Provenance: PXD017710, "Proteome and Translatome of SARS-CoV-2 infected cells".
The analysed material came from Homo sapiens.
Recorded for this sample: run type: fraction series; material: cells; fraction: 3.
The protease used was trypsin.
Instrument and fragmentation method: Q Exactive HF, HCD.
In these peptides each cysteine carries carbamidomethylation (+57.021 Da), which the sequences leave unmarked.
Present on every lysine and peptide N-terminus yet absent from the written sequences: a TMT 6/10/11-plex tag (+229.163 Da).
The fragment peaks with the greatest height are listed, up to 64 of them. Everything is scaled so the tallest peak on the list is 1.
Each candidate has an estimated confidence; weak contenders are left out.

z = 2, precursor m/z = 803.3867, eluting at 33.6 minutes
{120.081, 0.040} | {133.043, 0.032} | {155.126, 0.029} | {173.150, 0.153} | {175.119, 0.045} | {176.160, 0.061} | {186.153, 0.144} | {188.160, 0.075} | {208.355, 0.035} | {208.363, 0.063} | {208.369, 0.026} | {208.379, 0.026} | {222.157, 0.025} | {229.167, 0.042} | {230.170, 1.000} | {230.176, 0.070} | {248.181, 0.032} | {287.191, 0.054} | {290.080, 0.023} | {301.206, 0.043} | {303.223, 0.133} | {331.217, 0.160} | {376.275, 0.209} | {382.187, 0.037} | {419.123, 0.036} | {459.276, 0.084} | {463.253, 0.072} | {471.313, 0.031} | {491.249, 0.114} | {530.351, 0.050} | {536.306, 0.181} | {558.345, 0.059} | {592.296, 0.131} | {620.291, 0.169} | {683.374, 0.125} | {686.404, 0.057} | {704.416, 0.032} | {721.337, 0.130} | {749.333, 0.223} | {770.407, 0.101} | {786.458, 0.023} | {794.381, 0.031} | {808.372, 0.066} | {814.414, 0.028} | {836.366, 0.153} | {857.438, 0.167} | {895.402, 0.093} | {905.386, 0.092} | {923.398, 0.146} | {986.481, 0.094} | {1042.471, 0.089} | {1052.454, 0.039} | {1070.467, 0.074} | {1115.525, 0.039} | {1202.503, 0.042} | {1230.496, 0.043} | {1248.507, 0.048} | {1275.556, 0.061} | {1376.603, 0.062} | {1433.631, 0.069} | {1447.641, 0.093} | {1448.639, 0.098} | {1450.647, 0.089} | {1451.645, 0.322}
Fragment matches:
ion	m/z
y_1 +K	376.275
y_2 +C	536.306
y_3 +F	683.374
y_4 +S	770.407
y_5 +S	857.438
y_6 +E	986.481
y_7 +E	1115.525
y_8 +C	1275.556
b_1 +T	331.217
b_2 +C	491.249
b_3 +E	620.291
b_4 +E	749.333
b_5 +S	836.366
b_6 +S	923.398
b_7 +F	1070.467
b_8 +C	1230.496
b_6-18	905.386
b_7-18	1052.454
a_1	303.223
a_2	463.253
a_3	592.296
a_4	721.337
a_5	808.372
a_6	895.402
a_7	1042.471
a_8	1202.503
p-18^2	794.381
int CE	290.080
int CEE	419.123
immonium F	120.081
immonium C(cam)	133.043
intact tag	230.170
Putative IDs:
1) TCEESSFCK: very high, 99%
Monoisotopic mass: 1604.7580 Da; Mass error: +0.5 ppm; Share of listed intensity explained: 66%; Backbone bonds with an ion: 8 of 8; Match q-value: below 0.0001; Source protein: Neutral alpha-glucosidase AB (GANAB, Q14697); Observed mass: 1604.759 Da